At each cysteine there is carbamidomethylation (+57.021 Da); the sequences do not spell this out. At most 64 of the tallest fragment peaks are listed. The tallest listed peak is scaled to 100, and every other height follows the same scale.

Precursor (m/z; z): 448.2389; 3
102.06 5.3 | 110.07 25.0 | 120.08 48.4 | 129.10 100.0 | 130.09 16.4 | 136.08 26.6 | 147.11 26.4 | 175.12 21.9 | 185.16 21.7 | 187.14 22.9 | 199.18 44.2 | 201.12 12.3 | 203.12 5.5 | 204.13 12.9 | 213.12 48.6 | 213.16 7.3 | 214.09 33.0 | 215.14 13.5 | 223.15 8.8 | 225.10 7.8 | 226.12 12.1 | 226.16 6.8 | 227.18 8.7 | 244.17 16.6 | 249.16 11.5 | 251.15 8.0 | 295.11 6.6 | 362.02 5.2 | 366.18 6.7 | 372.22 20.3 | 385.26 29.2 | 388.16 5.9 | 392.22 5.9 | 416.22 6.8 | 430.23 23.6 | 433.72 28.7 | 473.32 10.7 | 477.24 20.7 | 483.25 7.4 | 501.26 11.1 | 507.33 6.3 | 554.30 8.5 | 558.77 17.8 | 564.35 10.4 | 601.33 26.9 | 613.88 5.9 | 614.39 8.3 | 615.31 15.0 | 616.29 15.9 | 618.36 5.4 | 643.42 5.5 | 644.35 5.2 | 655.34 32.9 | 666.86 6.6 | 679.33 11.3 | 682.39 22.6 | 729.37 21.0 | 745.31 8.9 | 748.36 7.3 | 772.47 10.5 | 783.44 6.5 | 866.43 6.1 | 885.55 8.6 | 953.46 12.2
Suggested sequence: ILYSHLDEPQK
Reliability: 98%
Competing matches: none
Monoisotopic mass: 1341.6929 Da; Error: +1.5 ppm; Intensity explained: 42%; Bonds covered: 9 of 10; From protein: Aconitate hydratase, mitochondrial (A0A7M7IW42); Neutral mass: 1341.695 Da
Fragment assignments: 102.06 = Imm-E; 110.07 = Imm-H; 129.10 = y1-H2O; 130.09 = y1-NH3; 136.08 = Imm-Y; 147.11 = y1; 199.18 = a2; 227.18 = b2; 366.18 = int. HLD; 372.22 = y3; 388.16 = int. YSH; 433.72 = y7++; 477.24 = y8++; 483.25 = y4-H2O; 501.26 = y4; 558.77 = y9++; 615.31 = y10++; 616.29 = y5; 729.37 = y6; 866.43 = y7; 953.46 = y8

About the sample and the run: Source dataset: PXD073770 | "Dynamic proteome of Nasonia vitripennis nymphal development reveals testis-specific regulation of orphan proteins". Material from Nasonia vitripennis was analysed. Protease for the digest: trypsin. MS used: Q Exactive HF.